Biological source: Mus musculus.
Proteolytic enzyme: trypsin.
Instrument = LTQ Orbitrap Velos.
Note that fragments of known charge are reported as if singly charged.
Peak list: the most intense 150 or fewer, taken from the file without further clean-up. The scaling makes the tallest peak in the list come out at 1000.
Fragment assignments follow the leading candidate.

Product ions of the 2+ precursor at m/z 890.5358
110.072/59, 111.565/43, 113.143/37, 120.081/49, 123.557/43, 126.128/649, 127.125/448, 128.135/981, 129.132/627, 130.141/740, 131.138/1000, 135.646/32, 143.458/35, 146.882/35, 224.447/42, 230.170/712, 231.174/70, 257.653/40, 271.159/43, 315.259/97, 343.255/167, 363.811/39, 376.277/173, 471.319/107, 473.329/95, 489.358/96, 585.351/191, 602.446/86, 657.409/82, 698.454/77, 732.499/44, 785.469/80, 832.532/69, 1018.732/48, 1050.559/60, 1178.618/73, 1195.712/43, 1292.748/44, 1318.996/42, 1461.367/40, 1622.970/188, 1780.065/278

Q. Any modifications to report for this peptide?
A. Yes. What should be reported: a TMT 6/10/11-plex tag on the N-terminus and a TMT 6/10/11-plex tag on K11.

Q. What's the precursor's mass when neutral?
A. 1779.057 Da, calculated as (m/z − 1.00728) × 2.

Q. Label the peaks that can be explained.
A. y1 +K(tmt) 376.277; y2 +L 489.358; y3 +I 602.446; y5 +TE 832.532; y8 +LSY 1195.712; b1 +(tmt)-L 343.255; b2 +Q 471.319; b3 +N 585.351; b5 +LS 785.469; b8 +YTE 1178.618; y9-NH3 1292.748; a1 315.259; p 1780.065; whole tag 230.170; tag reporter 126.128; tag reporter 127.125; tag reporter 128.135; tag reporter 129.132; tag reporter 130.141; tag reporter 131.138; whole tag+i 231.174

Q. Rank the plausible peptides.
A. (tmt)-LQNLSYTEILK(tmt) - confident

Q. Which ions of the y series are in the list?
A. y1, y2, y3, y5 and y8.

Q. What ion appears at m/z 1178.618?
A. The peak at m/z 1178.618 belongs to b8, i.e. the first 8 residues (LQNLSYTE), charge 1+.